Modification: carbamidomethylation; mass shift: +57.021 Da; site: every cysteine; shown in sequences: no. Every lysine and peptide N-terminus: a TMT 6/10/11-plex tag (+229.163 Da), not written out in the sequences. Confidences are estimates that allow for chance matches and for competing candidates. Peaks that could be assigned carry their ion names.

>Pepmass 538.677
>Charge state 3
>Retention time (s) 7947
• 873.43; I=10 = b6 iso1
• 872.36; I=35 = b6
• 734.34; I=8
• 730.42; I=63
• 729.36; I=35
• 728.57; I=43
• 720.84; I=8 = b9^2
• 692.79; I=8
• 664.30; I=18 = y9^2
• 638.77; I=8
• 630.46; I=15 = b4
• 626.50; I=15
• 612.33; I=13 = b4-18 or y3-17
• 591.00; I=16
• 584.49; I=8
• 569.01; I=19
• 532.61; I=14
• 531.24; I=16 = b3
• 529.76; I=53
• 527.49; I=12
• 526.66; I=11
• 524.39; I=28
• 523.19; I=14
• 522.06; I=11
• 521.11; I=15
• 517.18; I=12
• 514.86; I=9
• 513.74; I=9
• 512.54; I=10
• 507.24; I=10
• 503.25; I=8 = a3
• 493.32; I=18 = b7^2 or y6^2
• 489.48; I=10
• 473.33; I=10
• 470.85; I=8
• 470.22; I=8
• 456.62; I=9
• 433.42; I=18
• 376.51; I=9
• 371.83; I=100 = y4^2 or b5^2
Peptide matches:
#1 GLMVLELPKR (confidence 90%)
Formula: C68[13C]8H134N16[15N]2O17S | Calculated monoisotopic mass: 1613.0104 Da | Explained intensity: 32% | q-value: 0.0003 | Source protein: Nuclear pore complex protein Nup88 (NUP88, Q99567) | Organism: Homo sapiens

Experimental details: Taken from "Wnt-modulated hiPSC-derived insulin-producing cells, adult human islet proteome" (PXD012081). Sampled organism(s): Homo sapiens. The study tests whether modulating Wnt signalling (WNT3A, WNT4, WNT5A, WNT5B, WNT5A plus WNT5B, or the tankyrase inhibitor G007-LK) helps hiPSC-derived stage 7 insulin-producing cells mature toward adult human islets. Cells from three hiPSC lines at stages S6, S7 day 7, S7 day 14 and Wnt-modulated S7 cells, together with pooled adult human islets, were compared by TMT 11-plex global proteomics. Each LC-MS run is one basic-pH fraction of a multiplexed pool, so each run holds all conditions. Experimental condition: run type: fraction series; material: hiPSC-derived pancreatic endocrine cells and adult pancreatic islets (mixed in TMT pool); extract: basic pH reversed-phase peptide fraction. Proteins were digested with trypsin. Peptides were fragmented with CID and the spectra were recorded on Orbitrap Fusion. Fragment m/z values are accurate only to about 0.5.